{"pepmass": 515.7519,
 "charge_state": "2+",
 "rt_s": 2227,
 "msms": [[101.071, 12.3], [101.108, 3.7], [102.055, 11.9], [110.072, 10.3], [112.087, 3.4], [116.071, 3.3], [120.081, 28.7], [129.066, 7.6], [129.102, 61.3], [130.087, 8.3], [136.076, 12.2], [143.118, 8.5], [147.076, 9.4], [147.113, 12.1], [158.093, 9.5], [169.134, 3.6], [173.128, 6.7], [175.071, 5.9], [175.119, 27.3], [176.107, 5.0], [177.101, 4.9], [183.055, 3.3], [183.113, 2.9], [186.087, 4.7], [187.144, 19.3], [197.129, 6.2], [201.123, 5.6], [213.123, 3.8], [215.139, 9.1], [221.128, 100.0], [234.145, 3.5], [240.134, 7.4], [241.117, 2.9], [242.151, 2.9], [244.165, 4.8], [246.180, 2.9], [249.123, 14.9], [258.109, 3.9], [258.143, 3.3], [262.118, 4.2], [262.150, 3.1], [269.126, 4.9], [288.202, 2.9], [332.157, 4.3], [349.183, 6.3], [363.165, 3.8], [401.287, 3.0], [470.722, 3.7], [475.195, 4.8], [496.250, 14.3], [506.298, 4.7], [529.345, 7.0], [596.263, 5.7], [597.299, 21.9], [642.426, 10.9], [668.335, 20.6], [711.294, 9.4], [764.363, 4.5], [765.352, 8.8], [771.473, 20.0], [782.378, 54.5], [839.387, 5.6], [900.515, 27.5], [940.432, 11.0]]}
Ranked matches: {"TFNATFSSR": "99%"}
Mods: none | Explained intensity: 48% | Cleavages seen: 7 of 8 | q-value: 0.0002 | Taxon: Drosophila melanogaster | Observed mass: 1029.489 Da
Fragment annotation: y1 (175.119), y2 (262.150), y3 (349.183), y4 (496.250), y5 (597.299), y6 (668.335), y7 (782.378), b2 (249.123), b3 (363.165), y1-NH3 (158.093), y3-NH3 (332.157), y7-H2O (764.363), y7-NH3 (765.352), a2 (221.128), internal SS-CO (147.076), internal SS (175.071), internal NA (186.087), internal FN (262.118), Imm-R-NH3 (112.087), Imm-F (120.081)

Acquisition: The biological source of the sample is Drosophila melanogaster. Digestion: trypsin. MS/MS on Q Exactive, fragmentation by HCD.